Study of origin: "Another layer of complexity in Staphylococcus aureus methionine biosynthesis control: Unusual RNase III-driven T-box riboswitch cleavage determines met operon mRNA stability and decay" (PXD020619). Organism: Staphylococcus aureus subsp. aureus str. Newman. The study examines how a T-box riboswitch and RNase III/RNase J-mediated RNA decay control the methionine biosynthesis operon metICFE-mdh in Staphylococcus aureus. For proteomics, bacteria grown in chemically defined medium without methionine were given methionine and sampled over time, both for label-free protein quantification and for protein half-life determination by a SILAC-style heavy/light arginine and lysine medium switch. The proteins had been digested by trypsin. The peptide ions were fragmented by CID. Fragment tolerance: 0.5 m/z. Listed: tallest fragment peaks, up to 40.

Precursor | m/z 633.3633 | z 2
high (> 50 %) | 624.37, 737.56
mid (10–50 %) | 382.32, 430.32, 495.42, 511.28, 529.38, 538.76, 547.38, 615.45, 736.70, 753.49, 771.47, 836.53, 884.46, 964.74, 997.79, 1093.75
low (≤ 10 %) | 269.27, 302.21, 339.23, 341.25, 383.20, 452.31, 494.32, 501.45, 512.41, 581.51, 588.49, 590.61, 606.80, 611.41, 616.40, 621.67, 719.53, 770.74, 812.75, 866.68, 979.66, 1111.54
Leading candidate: TAEQVLEILNK(+8) (99%)
Molecular formula: C49[13C]6H96N12[15N]2O19; Error: +0.2 ppm; Explained intensity: 66%; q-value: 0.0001; Stretches of unproven order: T1-A2, L6-E7
Peaks accounted for: y2 = 269.27; b3 = 302.21; y3 = 382.32; y3 13C = 383.20; b4 = 430.32; y4 = 495.42; a5 = 501.45; b5-18 = 511.28; b5 = 529.38; y9^2 = 547.38; y6-18 = 719.53; y6 = 737.56; b7-18 = 753.49; b7 = 771.47; y7 = 836.53; b8 = 884.46; y8 = 964.74; b9-18 = 979.66; b9 = 997.79; y9 = 1093.75; b10 = 1111.54